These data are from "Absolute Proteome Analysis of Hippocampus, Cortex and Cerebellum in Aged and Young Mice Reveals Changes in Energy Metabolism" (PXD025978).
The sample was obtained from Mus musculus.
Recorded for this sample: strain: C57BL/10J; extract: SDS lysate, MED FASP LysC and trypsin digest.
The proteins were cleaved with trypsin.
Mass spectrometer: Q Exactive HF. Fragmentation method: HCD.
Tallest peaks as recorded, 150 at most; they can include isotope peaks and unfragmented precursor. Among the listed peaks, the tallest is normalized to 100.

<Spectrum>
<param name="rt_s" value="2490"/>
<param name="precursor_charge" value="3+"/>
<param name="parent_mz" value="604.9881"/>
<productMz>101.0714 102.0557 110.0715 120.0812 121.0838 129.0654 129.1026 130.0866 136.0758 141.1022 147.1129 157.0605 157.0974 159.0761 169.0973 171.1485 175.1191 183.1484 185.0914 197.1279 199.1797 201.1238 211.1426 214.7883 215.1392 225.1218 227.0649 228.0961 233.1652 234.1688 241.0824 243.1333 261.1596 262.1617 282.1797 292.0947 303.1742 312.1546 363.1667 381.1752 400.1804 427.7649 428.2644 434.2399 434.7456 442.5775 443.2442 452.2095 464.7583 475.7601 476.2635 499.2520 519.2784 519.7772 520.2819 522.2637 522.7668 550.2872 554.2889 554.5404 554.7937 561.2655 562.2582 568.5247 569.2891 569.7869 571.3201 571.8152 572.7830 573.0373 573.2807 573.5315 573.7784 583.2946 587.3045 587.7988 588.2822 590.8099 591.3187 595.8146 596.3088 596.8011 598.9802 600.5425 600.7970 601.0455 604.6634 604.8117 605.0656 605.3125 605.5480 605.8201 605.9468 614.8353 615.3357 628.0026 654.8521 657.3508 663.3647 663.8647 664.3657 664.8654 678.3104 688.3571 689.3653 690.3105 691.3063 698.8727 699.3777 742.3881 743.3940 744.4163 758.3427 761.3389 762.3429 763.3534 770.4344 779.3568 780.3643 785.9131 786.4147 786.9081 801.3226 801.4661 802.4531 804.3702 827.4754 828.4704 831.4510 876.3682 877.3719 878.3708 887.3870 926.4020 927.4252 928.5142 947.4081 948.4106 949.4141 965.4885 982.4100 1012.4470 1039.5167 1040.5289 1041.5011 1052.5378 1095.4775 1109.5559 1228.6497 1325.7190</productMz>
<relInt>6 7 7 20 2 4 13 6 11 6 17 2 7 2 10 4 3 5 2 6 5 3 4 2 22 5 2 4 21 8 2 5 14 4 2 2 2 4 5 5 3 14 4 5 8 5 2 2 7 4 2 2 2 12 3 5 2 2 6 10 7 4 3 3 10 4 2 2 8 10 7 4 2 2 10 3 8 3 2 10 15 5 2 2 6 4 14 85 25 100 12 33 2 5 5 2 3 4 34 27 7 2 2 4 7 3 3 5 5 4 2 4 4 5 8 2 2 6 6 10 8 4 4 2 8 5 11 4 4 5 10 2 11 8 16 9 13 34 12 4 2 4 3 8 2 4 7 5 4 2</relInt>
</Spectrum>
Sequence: EISSAPSSQVGIRPQEK
Chance of being right: 90%
Mods: none; Molecular formula: C76H129N23O28; Monoisotopic mass: 1811.9377 Da; Error: +2.6 ppm; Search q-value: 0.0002; Precursor neutral mass: 1811.942 Da; Residues whose order the peaks leave open: E1-I2, S8-V10, G11-E16
Assignments:
663.3647  y12^2
663.8647  y12^2 iso1
215.1392  a2
147.1129  y1
129.1026  y1-18
827.4754  y7
785.9131  y15^2
786.4147  y15^2 iso1
102.0557  a1
664.3657  y12^2 iso2
130.0866  y1-17
101.0714  imm Q
699.3777  y13^2 iso1
698.8727  y13^2
614.8353  y11^2
243.1333  b2
615.3357  y11^2 iso1
225.1218  b2-18
742.3881  y14^2
312.1546  b3-18
1228.6497  y11
654.8521  y12-17^2
598.9802  precursor-18^3
571.3201  y10^2
1325.7190  y12
664.8654  y12^2 iso3
Likely interfering peptide: LFADAEEEQR, 2+, precursor 604.29. Ions: y1 175.1191, b2 261.1596, y4 561.2655, y6 761.3389, y7 876.3682, y8 947.4081